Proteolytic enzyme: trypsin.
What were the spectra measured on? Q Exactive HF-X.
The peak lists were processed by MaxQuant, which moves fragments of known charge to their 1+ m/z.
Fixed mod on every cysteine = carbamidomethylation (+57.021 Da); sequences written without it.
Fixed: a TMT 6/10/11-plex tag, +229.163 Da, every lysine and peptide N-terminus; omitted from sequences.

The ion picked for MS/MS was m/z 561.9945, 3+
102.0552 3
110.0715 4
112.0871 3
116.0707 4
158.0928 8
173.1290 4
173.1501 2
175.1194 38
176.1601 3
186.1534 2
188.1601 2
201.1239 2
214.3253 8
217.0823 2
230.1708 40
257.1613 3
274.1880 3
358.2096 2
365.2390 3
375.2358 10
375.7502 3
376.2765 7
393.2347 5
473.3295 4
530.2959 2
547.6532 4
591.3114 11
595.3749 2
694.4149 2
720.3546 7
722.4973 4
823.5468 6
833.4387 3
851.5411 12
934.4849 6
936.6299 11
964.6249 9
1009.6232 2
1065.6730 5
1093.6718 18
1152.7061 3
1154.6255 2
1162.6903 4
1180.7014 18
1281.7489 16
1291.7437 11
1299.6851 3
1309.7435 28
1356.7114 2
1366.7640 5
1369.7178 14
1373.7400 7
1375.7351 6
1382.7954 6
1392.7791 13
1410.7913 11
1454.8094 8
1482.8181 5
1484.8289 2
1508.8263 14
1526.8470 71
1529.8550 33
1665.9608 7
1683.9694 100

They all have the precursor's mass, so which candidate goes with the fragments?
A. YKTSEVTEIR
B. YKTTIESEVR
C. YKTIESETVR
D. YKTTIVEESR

Candidate C, YKTIESETVR. Matched b and y fragment ions: 7 for A, 11 for B, 16 for C and 8 for D.

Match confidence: high, 99%
Interpreted peaks: 175.12 y1 +R, 274.19 y2 +V, 375.24 y3 +T, 591.31 y5 +SE, 720.35 y6 +E, 833.44 y7 +I, 934.48 y8 +T, 1291.74 y9 +K, 393.23 b1 +Y, 375.75 b2 2+ +K, 851.54 b3 +T, 964.62 b4 +I, 1093.67 b5 +E, 1180.70 b6 +S, 1309.74 b7 +E, 1410.79 b8 +T, 158.09 y1-NH3, 257.16 y2-NH3, 358.21 y3-NH3, 1162.69 b6-H2O, 1392.78 b8-H2O, 365.24 a1, 722.50 a2, 823.55 a3, 936.63 a4, 1065.67 a5, 1152.71 a6, 1281.75 a7, 1382.80 a8, 1683.97 precursor, 102.06 immonium E, 112.09 immonium R-NH3, 230.17 whole tag